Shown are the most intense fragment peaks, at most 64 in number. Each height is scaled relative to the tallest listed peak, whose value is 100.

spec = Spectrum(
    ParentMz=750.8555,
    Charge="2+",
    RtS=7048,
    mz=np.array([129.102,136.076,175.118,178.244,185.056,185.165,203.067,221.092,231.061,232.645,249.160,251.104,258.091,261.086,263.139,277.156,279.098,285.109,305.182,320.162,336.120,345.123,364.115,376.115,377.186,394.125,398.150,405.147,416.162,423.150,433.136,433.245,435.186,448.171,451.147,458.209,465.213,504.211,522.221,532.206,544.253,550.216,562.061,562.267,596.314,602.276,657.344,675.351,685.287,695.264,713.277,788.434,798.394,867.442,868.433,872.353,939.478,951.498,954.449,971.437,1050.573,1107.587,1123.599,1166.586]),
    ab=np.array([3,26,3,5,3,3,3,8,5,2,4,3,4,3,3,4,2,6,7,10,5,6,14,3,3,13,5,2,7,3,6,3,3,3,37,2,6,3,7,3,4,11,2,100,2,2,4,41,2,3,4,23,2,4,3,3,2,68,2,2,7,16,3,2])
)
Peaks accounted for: y(1)-H2O = 129.102 | imm. Y = 136.076 | a(2) = 203.067 | internal YG = 221.092 | b(2) = 231.061 | internal YI-CO = 249.160 | internal DY-CO = 251.104 | internal PC[+57.0215] = 258.091 | internal VY = 263.139 | internal YI = 277.156 | internal DY = 279.098 | y(3) = 305.182 | internal YGV = 320.162 | internal DYG = 336.120 | internal PC[+57.0215]S = 345.123 | b(3)-H2O = 376.115 | b(3) = 394.125 | internal PC[+57.0215]SA = 416.162 | a(4) = 423.150 | b(4)-H2O = 433.136 | internal GVYI = 433.245 | internal DYGV = 435.186 | b(4) = 451.147 | internal LPC[+57.0215]S = 458.209 | y(4) = 465.213 | a(5) = 522.221 | b(5)-H2O = 532.206 | y(5)-H2O = 544.253 | b(5) = 550.216 | y(5) = 562.267 | y(6)-H2O = 657.344 | y(6) = 675.351 | a(6) = 685.287 | b(6)-H2O = 695.264 | b(6) = 713.277 | y(7) = 788.434 | y(8) = 951.498 | y(9) = 1050.573 | y(10) = 1107.587
ID: DDYGVYILPC[+57.0215]SAK (secure, 99%)
Mods: carbamidomethylation on C10 | Formula: C67H101N15O22S | Matched intensity: 85% | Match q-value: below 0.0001 | Protein: Peptidase A1 domain-containing protein (asp-2, Q86NE0) | Position in protein: 340-352

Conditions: The sample was obtained from Caenorhabditis elegans. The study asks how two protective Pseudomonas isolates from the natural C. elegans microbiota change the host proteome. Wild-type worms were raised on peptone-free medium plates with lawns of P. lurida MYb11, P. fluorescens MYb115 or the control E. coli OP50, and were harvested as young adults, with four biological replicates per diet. Sample details: material: whole body; genotype: wild type; treatment: Escherichia coli OP50 (control); time: 12 h post L4 (young adult); medium: peptone-free medium plates. The proteins had been digested by trypsin. Acquisition: HCD on Orbitrap Fusion Lumos.